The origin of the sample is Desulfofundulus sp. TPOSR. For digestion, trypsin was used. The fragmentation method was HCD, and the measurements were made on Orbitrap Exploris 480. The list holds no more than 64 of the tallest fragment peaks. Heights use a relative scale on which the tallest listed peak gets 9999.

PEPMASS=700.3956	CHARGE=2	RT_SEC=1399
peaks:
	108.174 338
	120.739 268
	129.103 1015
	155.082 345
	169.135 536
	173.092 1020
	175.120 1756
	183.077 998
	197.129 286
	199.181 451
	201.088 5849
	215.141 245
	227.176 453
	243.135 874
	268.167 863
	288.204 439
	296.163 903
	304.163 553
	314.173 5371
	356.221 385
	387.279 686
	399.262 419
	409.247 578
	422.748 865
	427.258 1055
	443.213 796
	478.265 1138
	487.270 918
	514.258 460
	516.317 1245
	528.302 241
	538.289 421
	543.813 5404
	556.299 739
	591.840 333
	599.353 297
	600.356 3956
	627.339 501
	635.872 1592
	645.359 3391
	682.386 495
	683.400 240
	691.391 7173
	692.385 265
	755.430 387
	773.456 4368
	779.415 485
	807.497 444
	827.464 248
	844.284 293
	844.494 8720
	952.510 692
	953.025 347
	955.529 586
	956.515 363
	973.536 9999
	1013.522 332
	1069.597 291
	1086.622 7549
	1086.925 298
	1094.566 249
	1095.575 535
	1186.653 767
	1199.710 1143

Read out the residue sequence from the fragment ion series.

The precursor at m/z 700.3956, charge 2+, has a neutral mass of 1398.777 Da.

y-ion ladder, read starting at the C-terminus, from H2O plus a proton (19.018):
y1 175.120: +156.102 = R
y2 288.204: +113.084 = L/I
y4 516.317: +228.113 = a gap that may be D + L/I, or E + V, or M + P (this step gives no order)
y5 645.359: +129.042 = E
y6 773.456: +128.097 = K
y7 844.494: +71.038 = A
y8 973.536: +129.042 = E
y9 1086.622: +113.086 = L/I
y10 1199.710: +113.088 = L/I
Intact peptide (MH+) less the final y ion: 200.07 = a gap that may be A + E, or C + P (this step gives no order)

The b-ion series, read from the N-terminus, with a start of 1.007 (one proton):
b2 201.088: +200.081 = a gap that may be A + E, or C + P (this step gives no order)
b3 314.173: +113.085 = L/I
b4 427.258: +113.085 = L/I
b5 556.299: +129.041 = E
b6 627.339: +71.040 = A
b7 755.430: +128.091 = K
b9 1013.522: +258.092 = possibly E + E
MH+ - H2O - last b ion: 368.25 = residues not identified by this step

Given the precursor mass, the b ion at 1013.522 and the y ion at 516.317 break bonds that are 129.05 apart: E
Given the precursor mass, the b ion at 1013.522 and the y ion at 288.204 break bonds that are 99.07 apart: V

These steps get as far as [gap 200.081]LLEAKEEVLR, leaving the gaps open. Mass does not tell L from I, so L stands for either.

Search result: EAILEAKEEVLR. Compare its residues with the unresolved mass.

EA accounts for the 200.081 gap (calc. 200.080).
The whole peptide comes to 1398.772 Da, against 1398.777 measured.

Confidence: secure
Ions assigned:
ion	m/z
a2	173.092
y1	175.120
b2-H2O	183.077
internal IL-CO	199.181
b2	201.088
internal LE-CO	215.141
internal IL	227.176
internal LE	243.135
y2	288.204
b3-H2O	296.163
b3	314.173
internal ILE	356.221
a4	399.262
b4-H2O	409.247
y7++	422.748
b4	427.258
y8-H2O++	478.265
y8++	487.270
y4	516.317
a5	528.302
b5-H2O	538.289
y9++	543.813
b5	556.299
y10-NH3++	591.840
y10++	600.356
b6	627.339
y11++	635.872
y5	645.359
precursor-H2O++	691.391
b7	755.430
y6	773.456
y7-NH3	827.464
y7	844.494
y8-H2O	955.529
y8-NH3	956.515
y8	973.536
b9	1013.522
y9-NH3	1069.597
y9	1086.622
y10	1199.710